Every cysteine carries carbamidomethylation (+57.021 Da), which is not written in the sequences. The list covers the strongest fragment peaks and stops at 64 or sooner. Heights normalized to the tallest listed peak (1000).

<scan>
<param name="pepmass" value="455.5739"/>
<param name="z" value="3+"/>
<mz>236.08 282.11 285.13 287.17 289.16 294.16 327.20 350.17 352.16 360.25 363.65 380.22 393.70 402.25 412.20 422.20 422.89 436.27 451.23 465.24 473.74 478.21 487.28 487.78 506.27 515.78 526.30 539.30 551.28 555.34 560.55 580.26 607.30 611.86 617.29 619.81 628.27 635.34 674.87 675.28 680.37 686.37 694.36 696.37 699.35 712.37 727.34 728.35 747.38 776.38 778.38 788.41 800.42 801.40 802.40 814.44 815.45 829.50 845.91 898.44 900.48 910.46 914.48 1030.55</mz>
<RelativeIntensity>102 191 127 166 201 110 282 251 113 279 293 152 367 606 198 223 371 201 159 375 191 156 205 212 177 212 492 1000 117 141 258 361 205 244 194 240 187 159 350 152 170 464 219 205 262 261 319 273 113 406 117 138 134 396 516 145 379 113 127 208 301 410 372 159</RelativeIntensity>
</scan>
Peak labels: 289.16 y2+ +NR, 402.25 y3+ +L, 539.30 y4+ +H, 686.37 y5+ +F, 801.40 y6+ +D, 914.48 y7+ +L, 352.16 b3+ +VHD, 451.23 b4+ +V
Candidates: {"VHDVLDFHLNR": "99%"}
Formula: C61H93N19O17; Backbone bonds with an ion: 7 of 10; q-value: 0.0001; From protein: Sec1 family domain-containing protein 1 (Scfd1, Q8BRF7); Residues: 278-288; Organism: Mus musculus; Measured neutral mass: 1363.700 Da; Cleavage: one end was not made by the enzyme

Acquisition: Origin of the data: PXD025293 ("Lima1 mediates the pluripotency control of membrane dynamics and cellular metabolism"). organism=Mus musculus. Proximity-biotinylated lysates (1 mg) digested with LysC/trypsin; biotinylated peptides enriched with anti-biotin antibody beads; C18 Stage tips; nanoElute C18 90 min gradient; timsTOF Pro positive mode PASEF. Conditions of this sample: treatment: proximity-dependent biotinylation of Lima1 interactors; extract: anti-biotin antibody enrichment of biotinylated peptides. Protease for the digest: trypsin. The instrument in this experiment was timsTOF Pro. Note that fragments of known charge are reported as if singly charged.